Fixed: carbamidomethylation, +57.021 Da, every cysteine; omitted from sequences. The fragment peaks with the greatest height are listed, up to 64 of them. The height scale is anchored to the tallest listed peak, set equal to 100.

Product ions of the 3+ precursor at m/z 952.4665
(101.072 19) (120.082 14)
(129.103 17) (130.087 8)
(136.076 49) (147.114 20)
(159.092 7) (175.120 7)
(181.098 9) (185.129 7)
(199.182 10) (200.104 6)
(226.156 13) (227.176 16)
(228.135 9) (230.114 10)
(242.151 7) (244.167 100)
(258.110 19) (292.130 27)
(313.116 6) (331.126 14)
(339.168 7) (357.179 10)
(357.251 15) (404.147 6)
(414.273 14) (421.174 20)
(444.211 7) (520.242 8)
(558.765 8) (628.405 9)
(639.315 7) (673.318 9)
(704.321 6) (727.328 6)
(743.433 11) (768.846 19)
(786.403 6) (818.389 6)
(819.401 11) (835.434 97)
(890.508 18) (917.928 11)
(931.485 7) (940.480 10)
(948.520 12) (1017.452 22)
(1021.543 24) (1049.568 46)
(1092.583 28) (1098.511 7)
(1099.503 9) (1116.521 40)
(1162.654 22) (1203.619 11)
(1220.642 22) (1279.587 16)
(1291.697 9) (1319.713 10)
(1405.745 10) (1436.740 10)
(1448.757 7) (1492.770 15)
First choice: NSQ(+0.98)LDKNSEVYQEVQAMFDTLGIPK
Probability: 50%
Runners-up: N(+0.98)SQLDKNSEVYQEVQAMFDTLGIPK (confidence 50%)
These differ only in where the modification sits.
Taxon: Homo sapiens
Measured neutral mass: 2854.378 Da
Assignments (top candidate):
* 244.167 = y2
* 136.076 = Y immonium
* 1116.521 = b10
* 1092.583 = y10
* 292.130 = int. YQ
* 1021.543 = y9
* 1017.452 = b9
* 1220.642 = y11
* 147.114 = y1
* 421.174 = int. YQE
* 258.110 = int. QE
* 768.846 = b13++
* 101.072 = Q immonium
* 890.508 = y8
* 129.103 = y1-H2O
* 1279.587 = b11
* 357.251 = y3
* 120.082 = F immonium
* 414.273 = y4
* 331.126 = b3
* 226.156 = y2-H2O
* 743.433 = y7
* 917.928 = b16++
* 1203.619 = y11-NH3
* 1319.713 = y12
* 230.114 = int. QE-CO
* 357.179 = int. QEV
* 1099.503 = b10-NH3
* 628.405 = y6
* 228.135 = int. VQ
* 520.242 = int. EVYQ
* 558.765 = b10++
* 130.087 = y1-NH3
* 1098.511 = b10-H2O
* 339.168 = int. QEV-H2O
* 444.211 = b4
* 1448.757 = y13
* 313.116 = b3-H2O
* 704.321 = b12++
* 200.104 = int. QA
* 818.389 = b14++

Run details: The sample was taken from Homo sapiens. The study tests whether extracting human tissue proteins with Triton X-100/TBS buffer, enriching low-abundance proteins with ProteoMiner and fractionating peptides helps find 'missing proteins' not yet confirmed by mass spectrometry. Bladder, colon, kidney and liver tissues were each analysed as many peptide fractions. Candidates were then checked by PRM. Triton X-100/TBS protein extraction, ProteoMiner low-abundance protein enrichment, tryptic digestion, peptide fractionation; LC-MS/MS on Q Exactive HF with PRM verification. Recorded for this sample: material: bladder tissue; method: LC-MS/MS, Q Exactive HF. The digesting enzyme was trypsin. Fragmentation used: HCD.